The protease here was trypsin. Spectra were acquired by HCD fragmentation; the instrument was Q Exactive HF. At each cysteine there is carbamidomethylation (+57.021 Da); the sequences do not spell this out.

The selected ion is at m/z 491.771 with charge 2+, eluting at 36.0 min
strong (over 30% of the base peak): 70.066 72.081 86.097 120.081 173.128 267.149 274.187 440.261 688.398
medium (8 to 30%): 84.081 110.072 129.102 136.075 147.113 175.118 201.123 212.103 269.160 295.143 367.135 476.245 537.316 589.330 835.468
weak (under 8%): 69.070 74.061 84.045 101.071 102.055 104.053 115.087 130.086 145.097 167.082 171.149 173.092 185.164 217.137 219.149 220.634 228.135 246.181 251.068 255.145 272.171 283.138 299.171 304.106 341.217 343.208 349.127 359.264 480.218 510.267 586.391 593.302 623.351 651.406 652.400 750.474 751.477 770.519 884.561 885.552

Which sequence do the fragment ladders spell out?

Converting the precursor at m/z 491.771 (2+) to neutral mass gives 981.527 Da.

y series, read from the C-terminus, beginning at water plus a proton (19.018):
y1 175.118: +156.100 = R
y2 274.187: +99.069 = V
y4 476.245: +202.058 = a gap (could be A + M, or D + S, in either order)
y5 589.330: +113.085 = L/I
y6 688.398: +99.068 = V
y7 835.468: +147.070 = F
The whole peptide (MH+) lies 147.07 above the last y ion, matching F

Putting the steps together: FFVL<gap 202.058>VR. This is not a full sequence. L is written for L/I.

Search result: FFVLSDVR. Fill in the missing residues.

The gap of 202.058 is SD, calculated 202.059.
Its calculated mass is 981.528 Da, and the precursor gives 981.527.

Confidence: 0.99
Identified fragments:
imm(V) 72.081
imm(L/I) 86.097
imm(F) 120.081
internal LS-CO 173.128
y1 175.118
internal LS 201.123
a2 267.149
y2 274.187
b2 295.143
y4 476.245
y5 589.330
y6 688.398
y7 835.468